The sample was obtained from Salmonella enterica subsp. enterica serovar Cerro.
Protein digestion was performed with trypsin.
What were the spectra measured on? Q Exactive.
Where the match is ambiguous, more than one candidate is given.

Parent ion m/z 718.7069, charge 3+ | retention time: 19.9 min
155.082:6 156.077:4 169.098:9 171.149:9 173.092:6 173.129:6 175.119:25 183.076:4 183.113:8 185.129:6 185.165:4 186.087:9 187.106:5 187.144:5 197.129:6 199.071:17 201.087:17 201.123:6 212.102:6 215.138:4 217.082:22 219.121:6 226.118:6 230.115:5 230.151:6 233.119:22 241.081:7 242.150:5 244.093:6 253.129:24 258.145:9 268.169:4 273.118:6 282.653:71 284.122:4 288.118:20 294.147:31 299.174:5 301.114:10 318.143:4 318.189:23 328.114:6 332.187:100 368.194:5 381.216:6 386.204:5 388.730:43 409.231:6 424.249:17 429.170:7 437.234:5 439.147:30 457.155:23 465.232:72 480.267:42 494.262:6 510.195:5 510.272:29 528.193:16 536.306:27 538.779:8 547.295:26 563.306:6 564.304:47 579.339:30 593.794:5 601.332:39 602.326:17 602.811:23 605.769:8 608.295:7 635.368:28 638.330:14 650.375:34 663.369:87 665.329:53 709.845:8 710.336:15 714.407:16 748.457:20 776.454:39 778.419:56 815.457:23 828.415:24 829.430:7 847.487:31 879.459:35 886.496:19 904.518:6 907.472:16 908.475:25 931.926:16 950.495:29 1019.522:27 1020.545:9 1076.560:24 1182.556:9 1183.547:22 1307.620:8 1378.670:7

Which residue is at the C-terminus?
Lysine (K)

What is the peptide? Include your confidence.
1. RNGHVVIAGDGQATLGNTVM(ox)K 99%

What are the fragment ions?
155.082 = int AT-H2O | 156.077 = b3-NH3²⁺ | 173.092 = int AT | 173.129 = int TV-CO | 183.113 = int TV-H2O | 185.129 = int IA | 186.087 = int GQ | 187.144 = int TL-CO | 197.129 = int TL-H2O | 201.123 = int TV | 215.138 = int TL | 230.151 = y2-CH4SO | 233.119 = b4²⁺ | 242.150 = int IAG | 244.093 = int AGD | 273.118 = int GNT | 282.653 = b5²⁺ | 294.147 = y2 | 301.114 = int DGQ | 332.187 = b6²⁺ | 386.204 = int TLGN | 388.730 = b7²⁺ | 424.249 = b8²⁺ | 437.234 = a4 | 465.232 = b4 | 494.262 = y4 | 510.272 = b10²⁺ | 536.306 = a5 | 538.779 = b11²⁺ | 564.304 = b5 | 601.332 = y6-CH4SO | 602.811 = b12²⁺ | 635.368 = a6 | 638.330 = b13²⁺ | 663.369 = b6 | 665.329 = y6 | 748.457 = a7 | 776.454 = b7 | 778.419 = y7 | 815.457 = y8-CH4SO | 847.487 = b8 | 879.459 = y8 | 886.496 = b9-H2O | 904.518 = b9 | 950.495 = y9 | 1076.560 = b11 | 1307.620 = y13 | 1378.670 = y14

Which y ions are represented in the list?
y2, y4, y6, y7, y8, y9, y13 and y14.

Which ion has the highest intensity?
m/z 332.187 is identified as b6²⁺, representing the first 6 residues (RNGHVV), charge 2+.